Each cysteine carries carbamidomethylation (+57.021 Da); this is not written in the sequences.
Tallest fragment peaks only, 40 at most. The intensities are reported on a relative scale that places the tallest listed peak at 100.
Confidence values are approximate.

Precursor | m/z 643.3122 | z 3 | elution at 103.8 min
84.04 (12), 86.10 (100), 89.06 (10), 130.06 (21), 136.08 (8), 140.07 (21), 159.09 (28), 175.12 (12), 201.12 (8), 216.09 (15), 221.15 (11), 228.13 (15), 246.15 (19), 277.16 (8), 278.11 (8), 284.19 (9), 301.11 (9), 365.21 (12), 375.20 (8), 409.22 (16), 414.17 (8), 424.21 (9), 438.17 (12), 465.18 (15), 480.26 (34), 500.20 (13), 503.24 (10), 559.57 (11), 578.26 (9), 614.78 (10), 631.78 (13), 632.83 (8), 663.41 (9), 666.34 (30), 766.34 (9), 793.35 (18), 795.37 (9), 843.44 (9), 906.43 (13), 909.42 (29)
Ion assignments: 175.12 y1 +R, 246.15 y2 +A, 409.22 y3 +Y, 480.26 y4 +A, 666.34 y5 +W, 795.37 y6 +E, 909.42 y7 +N, 465.18 b3 +WDY, 578.26 b4 +I, 793.35 b7 +SAG, 906.43 b8 +L, 503.24 y8-NH3 2+, 216.09 internal-SAG, 84.04 imm. E-H2O, 86.10 imm. L/I, 136.08 imm. Y, 159.09 imm. W
Interpretation: WDYISAGLLNEWAYAR
Probability correct: 0.90
Modified residues: none; Formula: C91H126N22O25; Calculated monoisotopic mass: 1926.9264 Da; Precursor error: -6.1 ppm; Share of listed intensity explained: 60%; Backbone bonds with an ion: 11 of 15; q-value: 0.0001

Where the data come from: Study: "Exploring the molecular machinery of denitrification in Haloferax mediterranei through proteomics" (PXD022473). Organism: Haloferax mediterranei ATCC 33500. Sample details: strain: R-4 (ATCC 33500); material: membrane fraction (detergent micelles); genotype: wild type; treatment: anaerobic with 50 mM nitrate (denitrifying); time: 6 days anaerobic incubation; medium: 20% salt water with 0.5% yeast extract; extract: Triton X-100 solubilised membrane proteins; method: reversed-phase peptide LC, positive ESI QTOF, Auto MS/MS. Protease used: trypsin. Fragmentation was done with CID.